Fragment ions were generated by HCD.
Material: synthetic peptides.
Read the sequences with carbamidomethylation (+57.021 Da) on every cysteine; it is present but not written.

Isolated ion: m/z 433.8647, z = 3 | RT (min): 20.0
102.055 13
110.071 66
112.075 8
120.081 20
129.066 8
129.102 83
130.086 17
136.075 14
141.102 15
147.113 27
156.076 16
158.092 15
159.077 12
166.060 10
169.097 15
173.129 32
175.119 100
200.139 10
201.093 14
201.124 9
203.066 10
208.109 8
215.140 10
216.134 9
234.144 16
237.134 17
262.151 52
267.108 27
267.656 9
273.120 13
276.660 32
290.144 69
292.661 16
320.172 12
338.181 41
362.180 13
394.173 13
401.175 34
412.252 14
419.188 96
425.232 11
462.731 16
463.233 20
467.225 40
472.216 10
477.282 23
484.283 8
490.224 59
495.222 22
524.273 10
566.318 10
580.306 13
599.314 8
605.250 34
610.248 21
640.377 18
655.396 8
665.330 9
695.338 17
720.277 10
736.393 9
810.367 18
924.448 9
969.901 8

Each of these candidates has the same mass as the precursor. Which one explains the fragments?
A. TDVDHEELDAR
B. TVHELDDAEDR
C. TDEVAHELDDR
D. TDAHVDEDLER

It's B: TVHELDDAEDR. Tally of matched b and y ions: 1 for A, 12 for B, 2 for C and 1 for D.

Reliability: 0.99
Annotation: 175.12 (y1) | 290.14 (y2) | 419.19 (y3) | 490.22 (y4) | 605.25 (y5) | 720.28 (y6) | 201.12 (b2) | 338.18 (b3) | 467.23 (b4) | 580.31 (b5) | 695.34 (b6) | 810.37 (b7) | 158.09 (y1-NH3) | 273.12 (y2-NH3) | 401.18 (y3-H2O) | 201.09 (y3-H2O^2+) | 472.22 (y4-H2O) | 320.17 (b3-H2O) | 173.13 (a2) | 237.13 (internal VH) | 267.11 (internal HE) | 495.22 (internal HELD) | 102.06 (E immonium) | 110.07 (H immonium)